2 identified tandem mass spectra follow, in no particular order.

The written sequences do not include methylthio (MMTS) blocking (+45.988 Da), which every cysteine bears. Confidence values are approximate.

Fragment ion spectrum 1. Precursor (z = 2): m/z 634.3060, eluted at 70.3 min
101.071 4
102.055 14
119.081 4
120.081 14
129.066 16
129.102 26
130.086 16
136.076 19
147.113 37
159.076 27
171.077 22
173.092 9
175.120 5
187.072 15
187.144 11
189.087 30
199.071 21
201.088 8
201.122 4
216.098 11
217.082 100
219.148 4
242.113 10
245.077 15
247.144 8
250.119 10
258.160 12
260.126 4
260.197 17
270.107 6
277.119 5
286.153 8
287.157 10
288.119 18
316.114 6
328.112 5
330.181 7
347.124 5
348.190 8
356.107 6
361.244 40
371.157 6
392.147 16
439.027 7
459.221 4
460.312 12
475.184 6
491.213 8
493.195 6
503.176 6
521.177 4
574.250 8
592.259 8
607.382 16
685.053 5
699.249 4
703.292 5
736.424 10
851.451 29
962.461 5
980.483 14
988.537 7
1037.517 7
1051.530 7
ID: TN[Deamidated]AEN[Deamidated]EFVTIK
Estimated probability: 99%
Alternative assignments: -
Observed mass: 1266.597 Da
Ion assignments: 102.055 [immonium E]; 120.081 [immonium F]; 129.102 [y(1)-H2O]; 130.086 [y(1)-NH3]; 147.113 [y(1)]; 159.076 [internal N[Deamidated]A-CO]; 173.092 [internal AE-CO]; 187.072 [internal N[Deamidated]A]; 189.087 [a(2)]; 199.071 [b(2)-H2O]; 201.088 [internal AE]; 201.122 [internal VT]; 217.082 [b(2)]; 219.148 [internal FV-CO]; 245.077 [internal EN[Deamidated]]; 247.144 [internal FV]; 260.126 [a(3)]; 260.197 [y(2)]; 270.107 [b(3)-H2O]; 277.119 [internal EF]; 288.119 [b(3)]; 316.114 [internal N[Deamidated]AE]; 330.181 [internal FVT-H2O]; 348.190 [internal FVT]; 361.244 [y(3)]; 392.147 [internal N[Deamidated]EF]; 460.312 [y(4)]; 491.213 [internal N[Deamidated]EFV]; 607.382 [y(5)]; 736.424 [y(6)]; 851.451 [y(7)]; 1051.530 [y(9)]

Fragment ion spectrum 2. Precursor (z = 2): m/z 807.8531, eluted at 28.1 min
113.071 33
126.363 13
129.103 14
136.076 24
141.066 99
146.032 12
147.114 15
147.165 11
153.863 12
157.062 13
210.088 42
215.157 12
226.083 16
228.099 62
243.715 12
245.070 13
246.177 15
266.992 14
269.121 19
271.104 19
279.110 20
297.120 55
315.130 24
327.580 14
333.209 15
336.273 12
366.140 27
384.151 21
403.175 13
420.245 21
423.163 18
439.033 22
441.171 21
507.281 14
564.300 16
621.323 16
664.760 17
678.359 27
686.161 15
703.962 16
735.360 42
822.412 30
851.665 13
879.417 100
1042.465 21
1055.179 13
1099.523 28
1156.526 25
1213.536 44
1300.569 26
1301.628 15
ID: [Delta:H(2)C(2)]-GGSSSGGGYGSGGGGSSSVK
Estimated probability: 90%
Alternative assignments: -
Observed mass: 1613.692 Da
Ion assignments: 113.071 [a(2)]; 129.103 [y(1)-H2O]; 136.076 [immonium Y]; 141.066 [b(2)]; 147.114 [y(1)]; 210.088 [b(3)-H2O]; 228.099 [b(3)]; 246.177 [y(2)]; 297.120 [b(4)-H2O]; 315.130 [b(4)]; 333.209 [y(3)]; 384.151 [b(5)-H2O]; 420.245 [y(4)]; 441.171 [b(6)-H2O]; 507.281 [y(5)]; 564.300 [y(6)]; 621.323 [y(7)]; 735.360 [y(9)]; 879.417 [y(11)]; 1042.465 [y(12)]; 1099.523 [y(13)]; 1156.526 [y(14)]; 1213.536 [y(15)]; 1300.569 [y(16)]

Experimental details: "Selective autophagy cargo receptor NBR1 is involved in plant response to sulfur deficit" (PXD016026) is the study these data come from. The biological material was derived from Arabidopsis thaliana. Experimental condition: treatment: sulfur sufficient. Proteins were subjected to digestion with trypsin. Setup: LTQ Orbitrap Velos, HCD.